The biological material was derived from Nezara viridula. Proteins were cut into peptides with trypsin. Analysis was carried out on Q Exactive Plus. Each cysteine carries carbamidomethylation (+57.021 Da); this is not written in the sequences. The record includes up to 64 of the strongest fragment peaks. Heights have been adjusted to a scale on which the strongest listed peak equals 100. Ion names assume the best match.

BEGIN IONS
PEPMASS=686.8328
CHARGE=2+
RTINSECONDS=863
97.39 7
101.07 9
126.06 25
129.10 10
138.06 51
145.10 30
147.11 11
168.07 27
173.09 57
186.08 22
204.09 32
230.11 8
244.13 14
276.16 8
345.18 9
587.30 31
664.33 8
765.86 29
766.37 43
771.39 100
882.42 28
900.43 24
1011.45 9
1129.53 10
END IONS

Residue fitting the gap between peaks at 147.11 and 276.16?
Difference 129.05, in line with glutamate (E) (residue mass 129.04).

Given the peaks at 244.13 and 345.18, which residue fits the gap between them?
That is a gap of 101.05, so it matches threonine (T) (residue mass 101.05).

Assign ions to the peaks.
  147.11 y1
  276.16 y2
  587.30 y5
  771.39 y7
  900.43 y8
  1129.53 y10
  173.09 b2
  244.13 b3
  345.18 b4
  129.10 y1-H2O
  882.42 y8-H2O
  145.10 a2
  230.11 int TQ
  101.07 immonium Q

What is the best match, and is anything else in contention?
TAATQEPSPDVEK
Confidence: very high, 99%

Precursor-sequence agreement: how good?
By calculation the m/z is 686.8332, which means an error of -0.5 ppm.

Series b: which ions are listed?
b2, b3 and b4.

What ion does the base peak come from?
m/z 771.39 is labelled y7, which refers to the last 7 residues (PSPDVEK), charge 1+.

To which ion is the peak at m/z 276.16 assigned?
The annotation at m/z 276.16 is y2, which stands for the last 2 residues (EK), charge 1+.